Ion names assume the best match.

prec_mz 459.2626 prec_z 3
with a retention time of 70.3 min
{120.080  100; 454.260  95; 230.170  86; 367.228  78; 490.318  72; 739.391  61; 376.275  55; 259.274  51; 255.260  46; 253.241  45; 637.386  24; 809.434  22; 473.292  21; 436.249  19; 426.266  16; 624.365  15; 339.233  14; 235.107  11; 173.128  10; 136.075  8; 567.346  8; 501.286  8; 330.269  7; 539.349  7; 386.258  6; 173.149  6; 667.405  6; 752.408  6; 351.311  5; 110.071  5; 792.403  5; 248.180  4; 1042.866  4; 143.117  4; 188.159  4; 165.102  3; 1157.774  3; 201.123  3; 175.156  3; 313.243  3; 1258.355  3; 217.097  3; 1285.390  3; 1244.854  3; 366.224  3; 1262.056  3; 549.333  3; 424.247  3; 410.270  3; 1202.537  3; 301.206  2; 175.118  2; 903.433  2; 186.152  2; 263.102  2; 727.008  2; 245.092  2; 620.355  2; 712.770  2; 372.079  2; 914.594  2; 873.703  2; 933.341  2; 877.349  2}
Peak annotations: imm. H 110.071, imm. F 120.080, internal-SI-CO 173.128, internal-SI 201.123, whole tag 230.170, internal-DF-CO 235.107, internal-DF 263.102, a(1)+ 339.233, b(1)+ 367.228, y(1)+ 376.275, a(2)+ 426.266, b(2)-H2O+ 436.249, b(2)+ 454.260, y(2)-NH3+ 473.292, y(2)+ 490.318, a(3)+ 539.349, b(3)-H2O+ 549.333, b(3)+ 567.346, y(3)-NH3+ 620.355, b(4)+ 624.365, y(3)+ 637.386, b(5)+ 739.391, y(4)+ 752.408, y(5)-NH3+ 792.403, y(5)+ 809.434
Rank 1: [TMT6plex]-HSIGDFNK[TMT6plex]
ID confidence: 0.99
Mods: a TMT 6/10/11-plex tag on the N-terminus and a TMT 6/10/11-plex tag on K8 | Formula: C56[13C]8H100N14[15N]2O17 | Calculated monoisotopic mass: 1374.7661 Da | Explained intensity: 73% | Bond coverage: 7 of 7 | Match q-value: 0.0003 | Observed mass: 1374.766 Da

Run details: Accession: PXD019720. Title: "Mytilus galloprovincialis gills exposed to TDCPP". The biological material was derived from Mytilus galloprovincialis. Experimental condition: run type: fraction series; material: gills; mixed conditions: control, solvent control (acetone) and TDCPP 10 µg/L at 7 and 28 days; extract: high pH reversed-phase peptide fraction; fraction: fraction 5. The digestion used trypsin. Instrument used: LTQ Orbitrap Elite.